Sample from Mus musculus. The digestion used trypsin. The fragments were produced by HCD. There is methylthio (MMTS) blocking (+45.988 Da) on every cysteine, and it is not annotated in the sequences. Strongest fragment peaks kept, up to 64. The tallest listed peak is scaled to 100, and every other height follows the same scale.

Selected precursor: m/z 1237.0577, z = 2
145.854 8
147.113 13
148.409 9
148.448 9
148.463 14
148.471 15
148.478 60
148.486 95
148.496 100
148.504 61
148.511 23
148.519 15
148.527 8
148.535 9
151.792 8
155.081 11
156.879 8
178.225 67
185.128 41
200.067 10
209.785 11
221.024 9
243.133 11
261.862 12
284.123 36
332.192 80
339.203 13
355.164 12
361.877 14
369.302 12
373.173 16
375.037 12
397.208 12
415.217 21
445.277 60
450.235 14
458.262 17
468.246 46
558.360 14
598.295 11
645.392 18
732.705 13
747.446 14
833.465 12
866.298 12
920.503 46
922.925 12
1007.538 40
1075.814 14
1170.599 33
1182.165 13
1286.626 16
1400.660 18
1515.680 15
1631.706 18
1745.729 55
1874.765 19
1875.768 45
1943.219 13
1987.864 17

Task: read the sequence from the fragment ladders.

For the precursor at m/z 1237.0577 in charge state 2+, the neutral mass is 2472.101 Da.

With water plus a proton (19.018) as the starting point, the y ladder from the C-terminus reads:
y1 147.113: +128.095 = K
y3 332.192: +185.079 = maybe A + N, or G + Q; order not shown
y4 445.277: +113.085 = L/I
y5 558.360: +113.083 = L/I
y6 645.392: +87.032 = S
y8 833.465: +188.073 = maybe G + M, or S + T; order not shown
y9 920.503: +87.038 = S
y10 1007.538: +87.035 = S
y11 1170.599: +163.061 = Y
y13 1400.660: +230.061 = possibly D + D
y14 1515.680: +115.020 = D
y16 1745.729: +230.049 = possibly D + D
y17 1874.765: +129.036 = E
y18 1987.864: +113.099 = L/I
Last y ion to whole peptide (MH+): 485.24 = a stretch that the mass alone does not identify

Putting the steps together: {485.24}LE{230.049}D{230.061}YSS{188.073}SLL{185.079}K. This is not a full sequence. Mass does not tell L from I, so L stands for either.

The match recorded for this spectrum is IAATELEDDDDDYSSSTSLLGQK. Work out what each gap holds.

- IAATE: calculated 485.249, observed 485.24
- DD: calculated 230.054, observed 230.049
- DD: calculated 230.054, observed 230.061
- ST: calculated 188.080, observed 188.073
- GQ: calculated 185.080, observed 185.079
The whole peptide comes to 2472.103 Da, against 2472.101 measured.

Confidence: 0.99
Fragment matches: 147.113 is y1, 332.192 is y3, 445.277 is y4, 558.360 is y5, 645.392 is y6, 833.465 is y8, 920.503 is y9, 1007.538 is y10, 1170.599 is y11, 1400.660 is y13, 1515.680 is y14, 1745.729 is y16, 1874.765 is y17, 1987.864 is y18, 185.128 is b2, 339.203 is b4-H2O, 468.246 is b5-H2O, 373.173 is internal AATE, 415.217 is internal ATEL